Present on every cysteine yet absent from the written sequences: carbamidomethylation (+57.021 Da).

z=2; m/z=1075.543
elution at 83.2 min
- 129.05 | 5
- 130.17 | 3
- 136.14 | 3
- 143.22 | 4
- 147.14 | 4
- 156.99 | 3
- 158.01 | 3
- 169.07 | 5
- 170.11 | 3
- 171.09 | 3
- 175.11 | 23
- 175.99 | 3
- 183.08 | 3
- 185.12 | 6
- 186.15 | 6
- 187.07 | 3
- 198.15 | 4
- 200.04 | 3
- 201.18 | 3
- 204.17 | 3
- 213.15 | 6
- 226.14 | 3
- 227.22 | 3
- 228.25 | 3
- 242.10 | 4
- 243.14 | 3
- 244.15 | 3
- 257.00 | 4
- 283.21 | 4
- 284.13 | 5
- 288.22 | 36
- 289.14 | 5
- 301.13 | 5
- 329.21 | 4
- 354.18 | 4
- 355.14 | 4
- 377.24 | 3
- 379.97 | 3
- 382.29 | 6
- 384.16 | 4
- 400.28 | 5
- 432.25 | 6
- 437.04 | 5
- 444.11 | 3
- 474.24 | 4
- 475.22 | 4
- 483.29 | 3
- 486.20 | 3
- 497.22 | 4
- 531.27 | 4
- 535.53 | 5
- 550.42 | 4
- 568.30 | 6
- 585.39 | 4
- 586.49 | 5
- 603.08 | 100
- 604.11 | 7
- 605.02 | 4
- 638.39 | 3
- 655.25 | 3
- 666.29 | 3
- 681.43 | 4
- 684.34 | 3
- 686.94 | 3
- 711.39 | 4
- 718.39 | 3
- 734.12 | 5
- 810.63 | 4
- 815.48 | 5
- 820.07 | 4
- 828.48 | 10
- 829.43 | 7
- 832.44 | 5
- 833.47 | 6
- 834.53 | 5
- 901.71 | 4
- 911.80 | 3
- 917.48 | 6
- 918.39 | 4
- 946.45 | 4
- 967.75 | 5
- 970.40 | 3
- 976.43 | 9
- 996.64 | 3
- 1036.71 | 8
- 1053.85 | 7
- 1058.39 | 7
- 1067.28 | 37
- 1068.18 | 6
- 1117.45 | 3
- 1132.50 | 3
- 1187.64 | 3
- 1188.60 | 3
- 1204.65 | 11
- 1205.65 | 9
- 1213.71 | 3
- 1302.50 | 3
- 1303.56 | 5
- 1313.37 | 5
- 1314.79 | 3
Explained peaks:
603.08  y10^2+
288.22  y2
175.11  y1
1204.65  y10
828.48  y7
1205.65  y10 isotope
829.43  y7 isotope
568.30  b7-NH3
382.29  b5-H2O
301.13  a4
329.21  b4
497.22  b6-NH3
474.24  y4
198.15  b3-H2O
585.39  b7
946.45  b10
666.29  b8-H2O
136.14  Imm-Y
1187.64  y10-NH3
684.34  b8
486.20  a6
1188.60  y10-NH3 isotope
Potential peptides:
- GTGIANAVFDGYRPWAGEIR: 0.99
Chemical formula: C97H144N28O28; Bond coverage: 8 of 19; Order not shown by the fragments: G1-I4, A5-A7, F9-D10, G11-R13, P14-A16, G17-E18

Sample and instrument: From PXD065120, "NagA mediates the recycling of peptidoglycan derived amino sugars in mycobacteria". Organism: Mycolicibacterium smegmatis. Cells grown in 7H9 to OD600 0.8, lysed by lysozyme, bead-beating and sonication; proteins run briefly on SDS-PAGE, in-gel trypsin digestion; nanoLC on Orbitrap Fusion, HCD, label-free. Recorded for this sample: material: whole cells; medium: Middlebrook 7H9; time: mid-exponential phase (OD600 0.8); genotype: wild type. Cleaved with trypsin. The instrument used was Orbitrap Fusion. Expect fragment mass errors of up to 0.5 m/z.